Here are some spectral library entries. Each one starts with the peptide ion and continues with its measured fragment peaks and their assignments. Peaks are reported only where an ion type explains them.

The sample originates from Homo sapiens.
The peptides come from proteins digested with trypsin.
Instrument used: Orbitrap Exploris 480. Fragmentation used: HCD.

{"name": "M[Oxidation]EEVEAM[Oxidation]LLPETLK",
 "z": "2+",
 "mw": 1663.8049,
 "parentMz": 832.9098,
 "peaks": [[129.1023, 8, "y1-H2O"], [147.1129, 8, "y1"], [213.0871, 3, "b2-CH4SO"], [227.1757, 7, "int. LL"], [249.0903, 13, "a2"], [259.0751, 6, "b2-H2O"], [259.0928, 3, "int. EE"], [260.1971, 8, "y2"], [277.0853, 41, "b2"], [328.1512, 4, "int. PET"], [342.1295, 4, "b3-CH4SO"], [361.2451, 7, "y3"], [406.1282, 46, "b3"], [441.1986, 5, "b4-CH4SO"], [477.2012, 7, "a4"], [505.1964, 17, "b4"], [569.3296, 4, "y5-H2O"], [587.3400, 100, "y5"], [634.2400, 6, "b5"], [682.4127, 5, "y6-H2O"], [700.4243, 14, "y6"], [705.2758, 5, "b6"], [800.9119, 8, "precursor-CH4SO++"], [813.5078, 9, "y7"], [852.3134, 6, "b7"], [896.5471, 4, "y8-CH4SO"], [901.3937, 4, "b8-CH4SO"], [960.5444, 11, "y8"], [965.3965, 8, "b8"], [967.5837, 10, "y9-CH4SO"], [1031.5800, 31, "y9"], [1078.4740, 11, "b9"], [1096.6296, 14, "y10-CH4SO"], [1160.6218, 39, "y10"], [1195.6897, 6, "y11-CH4SO"]]}
Reliability: 0.99